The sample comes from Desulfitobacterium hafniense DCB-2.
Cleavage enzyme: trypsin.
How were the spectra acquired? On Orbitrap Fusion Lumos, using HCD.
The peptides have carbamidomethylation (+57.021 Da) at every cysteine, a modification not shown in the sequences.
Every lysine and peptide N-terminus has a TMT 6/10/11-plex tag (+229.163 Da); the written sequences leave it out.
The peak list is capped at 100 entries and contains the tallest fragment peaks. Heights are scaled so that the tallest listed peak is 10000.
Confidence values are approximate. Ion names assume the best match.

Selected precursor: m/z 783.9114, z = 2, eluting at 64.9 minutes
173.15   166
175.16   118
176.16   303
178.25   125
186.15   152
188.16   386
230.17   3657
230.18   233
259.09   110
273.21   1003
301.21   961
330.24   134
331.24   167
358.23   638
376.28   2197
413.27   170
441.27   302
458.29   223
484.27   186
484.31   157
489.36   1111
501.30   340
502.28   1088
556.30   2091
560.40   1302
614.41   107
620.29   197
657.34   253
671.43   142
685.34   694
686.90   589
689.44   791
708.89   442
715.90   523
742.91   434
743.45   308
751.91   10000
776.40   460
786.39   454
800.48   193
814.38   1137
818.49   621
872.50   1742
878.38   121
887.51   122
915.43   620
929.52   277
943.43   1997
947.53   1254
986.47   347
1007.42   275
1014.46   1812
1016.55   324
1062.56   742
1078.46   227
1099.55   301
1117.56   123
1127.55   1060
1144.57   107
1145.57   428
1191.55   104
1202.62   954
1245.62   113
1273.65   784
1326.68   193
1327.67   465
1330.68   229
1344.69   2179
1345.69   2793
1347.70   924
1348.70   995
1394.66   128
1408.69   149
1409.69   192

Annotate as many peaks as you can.
376.28 = y1+; 489.36 = y2+; 560.40 = y3+; 689.44 = y4+; 818.49 = y5+; 947.53 = y6+; 1062.56 = y7+; 301.21 = b1+; 358.23 = b2+; 620.29 = b4+; 878.38 = b6+; 1007.42 = b7+; 1078.46 = b8+; 1191.55 = b9+; 671.43 = y4-H2O+; 800.48 = y5-H2O+; 929.52 = y6-H2O+; 1202.62 = y9-CH4SO+; 441.27 = b3-CH4SO+; 556.30 = b4-CH4SO+; 685.34 = b5-CH4SO+; 814.38 = b6-CH4SO+; 943.43 = b7-CH4SO+; 1014.46 = b8-CH4SO+; 1127.55 = b9-CH4SO+; 273.21 = a1+; 330.24 = a2+; 751.91 = precursor-CH4SO++; 230.17 = cleaved tag

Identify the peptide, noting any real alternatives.
AGM[Oxidation]DEEEALK, very strong

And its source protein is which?
Amidohydrolase (Dhaf_1389, B8G2C7), residues 327 to 336.

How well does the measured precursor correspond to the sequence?
m/z (calc) = 783.9079; error = +4.5 ppm.

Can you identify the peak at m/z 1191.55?
The signal at m/z 1191.55 corresponds to b9+, namely the first 9 residues (AGMDEEEAL), charge 1+.

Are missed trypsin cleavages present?
The peptide contains none.